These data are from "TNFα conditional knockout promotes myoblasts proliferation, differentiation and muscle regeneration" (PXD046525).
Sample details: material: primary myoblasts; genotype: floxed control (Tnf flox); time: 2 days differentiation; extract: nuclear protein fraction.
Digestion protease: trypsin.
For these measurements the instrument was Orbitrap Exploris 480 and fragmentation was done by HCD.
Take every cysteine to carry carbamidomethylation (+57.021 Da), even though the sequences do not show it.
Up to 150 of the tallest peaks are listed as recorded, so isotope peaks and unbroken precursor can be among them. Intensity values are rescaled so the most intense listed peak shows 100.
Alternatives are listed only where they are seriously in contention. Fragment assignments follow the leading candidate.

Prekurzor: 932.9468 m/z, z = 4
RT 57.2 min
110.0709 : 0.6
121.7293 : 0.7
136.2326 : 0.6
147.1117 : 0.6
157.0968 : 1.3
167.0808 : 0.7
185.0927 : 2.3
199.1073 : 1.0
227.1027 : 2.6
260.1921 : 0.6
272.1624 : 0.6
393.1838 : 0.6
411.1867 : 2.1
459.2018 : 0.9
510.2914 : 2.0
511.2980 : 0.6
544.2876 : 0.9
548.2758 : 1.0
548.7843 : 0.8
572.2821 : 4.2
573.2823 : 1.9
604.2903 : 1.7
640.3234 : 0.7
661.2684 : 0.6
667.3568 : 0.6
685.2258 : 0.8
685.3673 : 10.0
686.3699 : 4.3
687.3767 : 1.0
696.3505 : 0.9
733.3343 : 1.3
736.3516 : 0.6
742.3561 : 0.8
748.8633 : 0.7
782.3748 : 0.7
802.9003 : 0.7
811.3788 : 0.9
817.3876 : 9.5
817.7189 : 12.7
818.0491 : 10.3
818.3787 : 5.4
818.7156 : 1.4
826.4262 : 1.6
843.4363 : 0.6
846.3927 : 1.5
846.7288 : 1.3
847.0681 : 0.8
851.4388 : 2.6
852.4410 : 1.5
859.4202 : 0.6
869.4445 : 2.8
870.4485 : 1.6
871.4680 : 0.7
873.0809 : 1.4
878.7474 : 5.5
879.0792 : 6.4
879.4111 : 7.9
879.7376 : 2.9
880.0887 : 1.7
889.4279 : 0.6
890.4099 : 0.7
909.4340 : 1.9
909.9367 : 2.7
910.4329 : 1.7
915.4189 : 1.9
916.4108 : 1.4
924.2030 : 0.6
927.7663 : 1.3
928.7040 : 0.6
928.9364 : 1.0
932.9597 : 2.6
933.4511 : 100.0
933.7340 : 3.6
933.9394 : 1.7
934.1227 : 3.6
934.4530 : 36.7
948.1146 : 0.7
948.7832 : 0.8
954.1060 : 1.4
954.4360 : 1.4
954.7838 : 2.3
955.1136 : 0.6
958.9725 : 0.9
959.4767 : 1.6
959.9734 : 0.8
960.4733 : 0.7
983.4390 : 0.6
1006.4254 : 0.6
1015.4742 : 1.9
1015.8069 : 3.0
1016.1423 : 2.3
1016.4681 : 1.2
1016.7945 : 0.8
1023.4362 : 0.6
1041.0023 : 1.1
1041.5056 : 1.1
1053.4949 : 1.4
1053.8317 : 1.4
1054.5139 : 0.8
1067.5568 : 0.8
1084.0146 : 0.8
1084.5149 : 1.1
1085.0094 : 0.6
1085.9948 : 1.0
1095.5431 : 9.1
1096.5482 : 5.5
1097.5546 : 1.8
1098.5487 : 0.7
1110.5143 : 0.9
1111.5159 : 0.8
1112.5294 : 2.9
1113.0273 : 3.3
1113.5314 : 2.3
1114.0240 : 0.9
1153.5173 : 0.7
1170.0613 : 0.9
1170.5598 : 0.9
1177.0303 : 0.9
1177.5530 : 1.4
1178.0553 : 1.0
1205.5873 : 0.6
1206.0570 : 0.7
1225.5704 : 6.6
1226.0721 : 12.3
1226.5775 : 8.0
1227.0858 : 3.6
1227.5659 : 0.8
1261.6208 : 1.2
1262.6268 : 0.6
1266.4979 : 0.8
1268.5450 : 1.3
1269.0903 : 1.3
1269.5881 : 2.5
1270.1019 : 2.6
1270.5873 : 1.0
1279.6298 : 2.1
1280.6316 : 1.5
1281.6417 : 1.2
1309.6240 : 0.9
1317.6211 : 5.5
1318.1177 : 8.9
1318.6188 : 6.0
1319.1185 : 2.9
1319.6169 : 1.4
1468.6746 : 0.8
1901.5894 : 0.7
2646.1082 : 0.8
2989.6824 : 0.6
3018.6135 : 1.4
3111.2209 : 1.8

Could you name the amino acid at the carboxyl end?
K = lysine.

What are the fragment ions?
147.1117 y(1) +K, 260.1921 y(2) +L, 510.2914 y(4) +SY, 696.3505 y(6) +AD, 859.4202 y(7) +Y, 1053.4949 y(9) +GH, 1110.5143 y(10) +G, 909.4340 y(17)++, 958.9725 y(18)++ +V, 1084.0146 y(20)++ +SY, 1112.5294 y(21)++ +G, 1177.0303 y(22)++ +E, 1225.5704 y(23)++ +P, 817.3876 y(23)+++, 1269.0903 y(24)++ +S, 846.3927 y(24)+++, 1317.6211 y(25)++ +P, 878.7474 y(25)+++, 954.1060 y(27)+++ +PE, 1015.4742 y(29)+++ +PS, 459.2018 b(4), 572.2821 b(5) +L, 685.3673 b(6) +L, 869.4445 b(8) +PS, 1095.5431 b(10) +PE, 548.2758 b(10)++, 1279.6298 b(12) +PS, 640.3234 b(12)++, 1205.5873 y(11)-H2O, 667.3568 b(6)-H2O, 851.4388 b(8)-H2O, 1261.6208 b(12)-H2O, 544.2876 a(5), 1067.5568 a(10), 928.7040 parent-NH3++++, 157.0968 internal-VG, 167.0808 internal-PS-H2O, 185.0927 internal-PS, 199.1073 internal-PE-CO, 227.1027 internal-PE, 411.1867 internal-PSPE, 110.0709 immonium H, 511.2980 y(4) iso1, 573.2823 b(5) iso1, 686.3699 b(6) iso1, 687.3767 b(6) iso2, 817.7189 y(23)+++ iso1, 818.0491 y(23)+++ iso2, 818.3787 y(23)+++ iso3, 846.7288 y(24)+++ iso1, 847.0681 y(24)+++ iso2, 852.4410 b(8)-H2O iso1, 870.4485 b(8) iso1, 879.0792 y(25)+++ iso1, 879.4111 y(25)+++ iso2, 879.7376 y(25)+++ iso3, 909.9367 y(17)++ iso1, 910.4329 y(17)++ iso2, 954.4360 y(27)+++ iso1, 959.4767 y(18)++ iso1, 959.9734 y(18)++ iso2, 960.4733 y(18)++ iso3, 1015.8069 y(29)+++ iso1, 1016.1423 y(29)+++ iso2, 1016.4681 y(29)+++ iso3, 1084.5149 y(20)++ iso1, 1085.0094 y(20)++ iso2, 1096.5482 b(10) iso1, 1097.5546 b(10) iso2, 1098.5487 b(10) iso3, 1111.5159 y(10) iso1, 1113.0273 y(21)++ iso1, 1113.5314 y(21)++ iso2, 1114.0240 y(21)++ iso3, 1226.0721 y(23)++ iso1, 1226.5775 y(23)++ iso2, 1227.0858 y(23)++ iso3, 1262.6268 b(12)-H2O iso1, 1269.5881 y(24)++ iso1, 1280.6316 b(12) iso1, 1281.6417 b(12) iso2, 1318.1177 y(25)++ iso1, 1318.6188 y(25)++ iso2, 1319.1185 y(25)++ iso3

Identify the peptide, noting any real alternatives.
#1 SFSHLLPSPEPSPEGSYVGQHSQGLGGHYADSYLK (very high)

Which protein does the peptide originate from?
Ribonucleoprotein PTB-binding 1 (Raver1, Q9CW46), residues 709 to 743 (not unique: other genes encoding it, 1).

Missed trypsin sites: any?
There are none.